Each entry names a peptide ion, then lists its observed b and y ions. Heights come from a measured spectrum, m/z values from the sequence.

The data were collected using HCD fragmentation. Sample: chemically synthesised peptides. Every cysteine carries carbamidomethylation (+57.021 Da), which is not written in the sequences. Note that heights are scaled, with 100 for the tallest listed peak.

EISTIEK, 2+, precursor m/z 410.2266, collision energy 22
147.113 : 18 = y1
243.134 : 8 = b2
276.155 : 23 = y2
289.163 : 27 = y5++
389.239 : 30 = y3
490.287 : 30 = y4
577.319 : 100 = y5

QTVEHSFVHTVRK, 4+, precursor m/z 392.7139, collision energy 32
147.113 : 68 = y1
230.114 : 8 = b2
303.214 : 14 = y2
320.698 : 47 = y5++
370.232 : 11 = y6++
370.877 : 27 = y9+++
402.282 : 30 = y3
413.891 : 36 = y10+++
446.914 : 42 = y11+++
458.225 : 12 = b4
474.581 : 14 = b12+++
487.283 : 63 = y8++
503.330 : 100 = y4
555.812 : 65 = y9++
620.333 : 43 = y10++
640.389 : 56 = y5
739.457 : 15 = y6
973.558 : 11 = y8

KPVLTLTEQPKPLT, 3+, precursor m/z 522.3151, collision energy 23
120.066 : 71 = y1
226.155 : 15 = b2
233.150 : 3 = y2
270.181 : 1 = b5++
278.179 : 39 = y5++
325.223 : 5 = b3
326.723 : 2 = b6++
330.202 : 28 = y3
342.208 : 8 = y6++
377.247 : 18 = b7++
406.729 : 8 = y7++
438.307 : 10 = b4
441.768 : 19 = b8++
457.253 : 8 = y8++
458.297 : 4 = y4
505.798 : 35 = b9++
513.795 : 1 = y9++
539.355 : 12 = b5
554.324 : 1 = b10++
555.350 : 100 = y5
618.372 : 7 = b11++
620.861 : 1 = y11++
652.439 : 24 = b6
666.898 : 5 = b12++
683.409 : 9 = y6
718.922 : 1 = y13++
723.440 : 50 = b13++
753.487 : 15 = b7
812.451 : 7 = y7
882.529 : 12 = b8
913.499 : 3 = y8
1010.588 : 4 = b9

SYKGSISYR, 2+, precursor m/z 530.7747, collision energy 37
175.119 : 12 = y1
251.103 : 5 = b2
338.182 : 2 = y2
405.727 : 16 = y7++
425.214 : 7 = y3
436.219 : 2 = b4
487.259 : 2 = y8++
523.251 : 1 = b5
538.298 : 6 = y4
625.330 : 15 = y5
636.335 : 1 = b6
682.352 : 100 = y6
810.447 : 31 = y7
973.510 : 1 = y8

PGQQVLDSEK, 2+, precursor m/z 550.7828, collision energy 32
147.113 : 42 = y1
155.081 : 32 = b2
276.155 : 7 = y2
283.140 : 55 = b3
363.187 : 58 = y3
411.199 : 37 = b4
473.746 : 9 = y8++
478.214 : 40 = y4
510.267 : 25 = b5
591.298 : 61 = y5
623.351 : 14 = b6
690.367 : 48 = y6
738.378 : 30 = b7
818.425 : 39 = y7
946.484 : 24 = y8
954.453 : 8 = b9
1003.505 : 100 = y9

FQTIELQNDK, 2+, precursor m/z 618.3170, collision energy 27
147.113 : 2 = y1
262.140 : 2 = y2
276.134 : 63 = b2
309.166 : 1 = y5++
373.688 : 1 = y6++
376.183 : 10 = y3
377.182 : 16 = b3
430.230 : 1 = y7++
480.753 : 1 = y8++
490.266 : 1 = b4
504.241 : 10 = y4
544.783 : 3 = y9++
617.325 : 19 = y5
619.309 : 2 = b5
732.393 : 1 = b6
746.368 : 35 = y6
859.452 : 27 = y7
860.451 : 9 = b7
960.500 : 100 = y8
1088.558 : 2 = y9

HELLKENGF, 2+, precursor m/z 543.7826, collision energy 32
166.086 : 76 = y1
223.108 : 39 = y2
267.109 : 100 = b2
337.151 : 19 = y3
380.193 : 49 = b3
461.243 : 46 = b8++
493.277 : 57 = b4
594.288 : 26 = y5
707.372 : 36 = y6
820.456 : 76 = y7
949.499 : 32 = y8

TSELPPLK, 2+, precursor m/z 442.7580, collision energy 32
147.113 : 7 = y1
189.087 : 21 = b2
227.655 : 2 = y4++
260.197 : 3 = y2
284.197 : 1 = y5++
318.130 : 7 = b3
357.250 : 16 = y3
392.234 : 1 = y7++
431.214 : 1 = b4
454.302 : 100 = y4
528.266 : 1 = b5
567.386 : 16 = y5
625.319 : 1 = b6
696.429 : 14 = y6
738.403 : 1 = b7
783.461 : 12 = y7

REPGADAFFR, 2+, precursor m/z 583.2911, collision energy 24
175.119 : 20 = y1
286.151 : 25 = b2
422.701 : 2 = b8++
440.719 : 5 = y8++
540.293 : 96 = y4
626.289 : 100 = b6
697.326 : 4 = b7
844.395 : 14 = b8
880.431 : 28 = y8
991.463 : 18 = b9
1009.474 : 11 = y9

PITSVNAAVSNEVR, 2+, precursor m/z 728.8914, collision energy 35
175.119 : 84 = y1
211.144 : 79 = b2
274.187 : 12 = y2
312.192 : 33 = b3
399.224 : 17 = b4
604.305 : 37 = y5
703.373 : 14 = y6
774.410 : 29 = y7
845.448 : 37 = y8
959.490 : 100 = y9
1058.559 : 28 = y10
1145.591 : 51 = y11
1246.639 : 83 = y12

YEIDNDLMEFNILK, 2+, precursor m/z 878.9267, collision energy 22
147.113 : 16 = y1
260.197 : 32 = y2
293.113 : 100 = b2
373.281 : 11 = y3
406.197 : 26 = b3
487.324 : 23 = y4
521.224 : 17 = b4
634.392 : 27 = y5
635.267 : 12 = b5
732.874 : 45 = y12++
750.294 : 13 = b6
763.435 : 50 = y6
863.378 : 12 = b7
894.475 : 54 = y7
994.419 : 8 = b8
1007.559 : 38 = y8
1122.586 : 23 = y9
1236.629 : 25 = y10
1270.530 : 5 = b10
1351.656 : 60 = y11
1384.573 : 6 = b11
1464.740 : 53 = y12
1497.657 : 10 = b12

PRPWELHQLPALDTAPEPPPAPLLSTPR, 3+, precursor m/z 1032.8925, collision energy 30
175.119 : 1 = y1
254.161 : 8 = b2
272.172 : 1 = y2
373.219 : 1 = y3
392.240 : 4 = y7++
458.743 : 2 = b7++
460.251 : 2 = y4
476.285 : 5 = y9++
522.772 : 12 = b8++
524.811 : 37 = y10++
573.336 : 100 = y5
573.338 : 100 = y11++
579.314 : 13 = b9++
627.841 : 3 = b10++
663.359 : 14 = b11++
666.336 : 5 = b5
686.385 : 4 = y13++
719.901 : 8 = b12++
721.904 : 2 = y14++
777.415 : 19 = b13++
779.420 : 6 = b6
783.472 : 11 = y7
827.939 : 13 = b14++
863.457 : 33 = b15++
911.984 : 3 = b16++
916.479 : 9 = b7
951.562 : 19 = y9
970.528 : 2 = y19++
976.505 : 16 = b17++
1025.031 : 3 = b18++
1044.537 : 9 = b8
1048.615 : 22 = y10
1145.668 : 62 = y11
1157.603 : 28 = b21++
1157.621 : 28 = b9
1159.629 : 5 = y22++
1274.710 : 5 = y12
1325.711 : 1 = b11
1371.763 : 55 = y13
1442.800 : 4 = y14
1543.848 : 2 = y15
1553.822 : 2 = b13
1658.875 : 1 = y16
1725.907 : 6 = b15
1952.002 : 2 = b17

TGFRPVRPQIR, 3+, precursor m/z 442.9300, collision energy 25
159.076 : 23 = b2
175.119 : 52 = y1
257.161 : 15 = y4++
288.203 : 4 = y2
306.145 : 4 = b3
407.738 : 100 = b7++
433.272 : 91 = y7++
462.246 : 16 = b4
513.314 : 83 = y4
520.293 : 16 = b9++
576.835 : 87 = b10++
658.367 : 3 = b6